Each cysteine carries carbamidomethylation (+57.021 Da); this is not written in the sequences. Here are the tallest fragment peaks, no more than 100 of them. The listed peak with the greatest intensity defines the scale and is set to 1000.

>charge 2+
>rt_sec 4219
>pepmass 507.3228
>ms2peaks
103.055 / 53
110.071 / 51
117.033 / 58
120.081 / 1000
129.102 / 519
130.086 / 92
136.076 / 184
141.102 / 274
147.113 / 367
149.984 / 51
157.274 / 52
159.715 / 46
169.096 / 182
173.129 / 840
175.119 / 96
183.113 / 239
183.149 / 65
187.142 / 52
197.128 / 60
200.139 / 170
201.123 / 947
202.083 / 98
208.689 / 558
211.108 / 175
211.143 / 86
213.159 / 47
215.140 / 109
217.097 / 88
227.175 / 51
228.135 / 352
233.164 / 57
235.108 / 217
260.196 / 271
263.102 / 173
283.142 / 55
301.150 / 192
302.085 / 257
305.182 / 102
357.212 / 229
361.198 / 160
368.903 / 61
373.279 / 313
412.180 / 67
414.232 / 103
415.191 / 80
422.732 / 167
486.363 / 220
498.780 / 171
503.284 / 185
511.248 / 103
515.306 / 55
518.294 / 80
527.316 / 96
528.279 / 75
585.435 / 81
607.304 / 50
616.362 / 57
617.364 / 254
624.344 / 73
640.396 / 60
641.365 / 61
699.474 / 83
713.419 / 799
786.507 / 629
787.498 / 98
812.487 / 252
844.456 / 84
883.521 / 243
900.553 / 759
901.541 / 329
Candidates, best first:
1) INSNVILLK (prob. 99%)
Modified residues: none
Cleavages seen: 8 of 8
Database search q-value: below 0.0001
Species: Liquorilactobacillus hordei
Stretches of unproven order: none
Identified fragments:
y1-H2O	129.102
y1-NH3	130.086
y1	147.113
a2	200.139
b2-NH3	211.108
b2	228.135
y2	260.196
SNV-H2O internal	283.142
SNV internal	301.150
y3	373.279
b4-NH3	412.180
SNVI internal	414.232
NSNV internal	415.191
y4	486.363
b5-NH3	511.248
b5	528.279
y5	585.435
b6-NH3	624.344
b6	641.365
y6	699.474
y7	786.507
y8-NH3	883.521
y8	900.553

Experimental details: Sample conditions: organism: Liquorilactobacillus hordei; strain: TMW 1.1822; material: whole culture cells; treatment: none (single culture); time: 10 hour; medium: water kefir medium. Protease: trypsin. Acquisition: HCD on Q Exactive HF.